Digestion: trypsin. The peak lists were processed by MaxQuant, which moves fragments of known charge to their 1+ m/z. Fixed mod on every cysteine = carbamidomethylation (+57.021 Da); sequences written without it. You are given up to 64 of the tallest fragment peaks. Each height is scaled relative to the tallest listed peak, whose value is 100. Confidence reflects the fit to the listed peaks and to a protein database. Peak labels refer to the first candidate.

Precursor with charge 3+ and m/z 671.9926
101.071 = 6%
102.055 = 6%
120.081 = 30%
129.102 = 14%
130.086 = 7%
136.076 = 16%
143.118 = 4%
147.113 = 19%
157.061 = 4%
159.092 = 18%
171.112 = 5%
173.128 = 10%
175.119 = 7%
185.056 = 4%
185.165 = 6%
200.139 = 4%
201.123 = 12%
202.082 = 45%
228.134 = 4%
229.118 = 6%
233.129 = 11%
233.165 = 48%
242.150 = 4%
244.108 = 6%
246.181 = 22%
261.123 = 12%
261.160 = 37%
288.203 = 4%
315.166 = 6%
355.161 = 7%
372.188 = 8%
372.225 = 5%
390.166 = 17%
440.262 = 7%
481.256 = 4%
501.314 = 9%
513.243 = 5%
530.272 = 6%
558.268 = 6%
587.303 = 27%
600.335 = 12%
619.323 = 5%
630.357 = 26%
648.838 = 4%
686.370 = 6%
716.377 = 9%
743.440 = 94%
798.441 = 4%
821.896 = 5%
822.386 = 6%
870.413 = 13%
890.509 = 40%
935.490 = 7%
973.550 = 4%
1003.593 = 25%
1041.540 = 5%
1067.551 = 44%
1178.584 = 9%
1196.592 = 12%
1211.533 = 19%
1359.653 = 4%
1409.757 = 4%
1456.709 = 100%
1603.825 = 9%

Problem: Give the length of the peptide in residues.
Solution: Peptide length = 17 residues.

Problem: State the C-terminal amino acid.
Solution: Lysine [K].

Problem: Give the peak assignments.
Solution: {"102.06": "imm E", "120.08": "imm F", "129.10": "y(1)-H2O", "130.09": "y(1)-NH3", "136.08": "imm Y", "143.12": "internal LG-CO", "147.11": "y(1)", "159.09": "imm W", "171.11": "internal LG", "185.06": "b(2)-NH3", "200.14": "internal NL-CO", "202.08": "b(2)", "228.13": "internal NL", "233.13": "internal PY-CO", "244.11": "internal GW", "246.18": "y(2)", "261.12": "internal PY", "315.17": "b(3)", "355.16": "b(4)-NH3", "372.19": "b(4)", "390.17": "internal PYE", "481.26": "internal PFHV", "530.27": "a(5)", "558.27": "b(5)", "587.30": "y(5)", "686.37": "y(6)", "821.90": "y(13) 2+", "1067.55": "y(9)", "1178.58": "y(10)-H2O", "1196.59": "y(10)", "1359.65": "y(11)", "1456.71": "y(12)"}

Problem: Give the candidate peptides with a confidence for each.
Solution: SNLGWPYEPFHVPEDVK
Match probability: 0.99
Other candidates: -

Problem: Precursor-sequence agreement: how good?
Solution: Against the calculated m/z of 671.9950, the error is -3.6 ppm.

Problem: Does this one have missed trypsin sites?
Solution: Zero missed sites.

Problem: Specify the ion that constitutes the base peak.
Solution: The annotation at m/z 1456.709 is y(12), which stands for the last 12 residues (PYEPFHVPEDVK), charge 1+.

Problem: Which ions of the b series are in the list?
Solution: b2, b3, b4 and b5.